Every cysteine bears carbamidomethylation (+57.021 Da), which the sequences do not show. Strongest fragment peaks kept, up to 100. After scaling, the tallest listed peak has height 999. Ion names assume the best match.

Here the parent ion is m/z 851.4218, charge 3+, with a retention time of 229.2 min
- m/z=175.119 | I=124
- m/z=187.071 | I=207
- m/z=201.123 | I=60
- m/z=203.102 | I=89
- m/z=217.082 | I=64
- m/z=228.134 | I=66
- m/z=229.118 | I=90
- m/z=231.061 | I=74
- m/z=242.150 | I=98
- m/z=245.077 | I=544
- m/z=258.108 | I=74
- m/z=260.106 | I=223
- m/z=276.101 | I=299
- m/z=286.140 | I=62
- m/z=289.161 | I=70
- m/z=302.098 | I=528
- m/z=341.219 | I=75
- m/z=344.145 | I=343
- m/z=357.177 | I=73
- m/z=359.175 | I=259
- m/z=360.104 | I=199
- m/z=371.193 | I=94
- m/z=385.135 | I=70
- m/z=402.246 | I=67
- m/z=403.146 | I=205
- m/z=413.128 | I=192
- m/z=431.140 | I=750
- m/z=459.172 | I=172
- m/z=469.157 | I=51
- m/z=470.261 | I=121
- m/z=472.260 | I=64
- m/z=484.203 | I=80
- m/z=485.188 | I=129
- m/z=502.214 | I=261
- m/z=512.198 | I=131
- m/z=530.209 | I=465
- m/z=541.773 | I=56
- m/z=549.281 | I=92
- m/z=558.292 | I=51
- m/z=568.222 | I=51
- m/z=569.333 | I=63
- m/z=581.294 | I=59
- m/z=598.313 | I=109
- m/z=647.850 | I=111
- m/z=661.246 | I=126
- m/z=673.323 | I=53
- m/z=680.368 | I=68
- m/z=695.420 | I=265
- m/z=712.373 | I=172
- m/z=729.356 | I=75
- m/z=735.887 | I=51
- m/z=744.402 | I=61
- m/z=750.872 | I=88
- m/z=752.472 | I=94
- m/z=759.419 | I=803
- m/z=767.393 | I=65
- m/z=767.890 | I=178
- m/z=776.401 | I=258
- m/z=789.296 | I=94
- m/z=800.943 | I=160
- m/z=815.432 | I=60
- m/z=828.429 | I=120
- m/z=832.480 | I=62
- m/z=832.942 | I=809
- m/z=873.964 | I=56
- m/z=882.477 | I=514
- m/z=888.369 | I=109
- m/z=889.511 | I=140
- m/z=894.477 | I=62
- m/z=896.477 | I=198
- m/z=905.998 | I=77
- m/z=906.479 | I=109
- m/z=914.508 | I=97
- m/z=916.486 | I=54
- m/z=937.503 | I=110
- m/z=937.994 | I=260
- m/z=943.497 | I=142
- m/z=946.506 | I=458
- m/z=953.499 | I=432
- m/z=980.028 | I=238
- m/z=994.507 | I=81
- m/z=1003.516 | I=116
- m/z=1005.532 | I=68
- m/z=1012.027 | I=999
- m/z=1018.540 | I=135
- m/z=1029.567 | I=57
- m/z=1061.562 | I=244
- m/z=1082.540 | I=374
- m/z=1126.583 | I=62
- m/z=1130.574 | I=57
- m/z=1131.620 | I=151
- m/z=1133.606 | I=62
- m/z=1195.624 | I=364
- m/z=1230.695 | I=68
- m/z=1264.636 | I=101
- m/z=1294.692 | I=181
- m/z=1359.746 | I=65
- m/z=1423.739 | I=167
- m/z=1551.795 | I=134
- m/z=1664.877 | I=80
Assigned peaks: nothing assigned
Peptide candidates: none found

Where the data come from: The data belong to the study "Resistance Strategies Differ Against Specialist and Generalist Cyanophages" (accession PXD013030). The sample: organism: Synechococcus; treatment: cyanophage infection. Protease: trypsin. Measured on Q Exactive (HCD).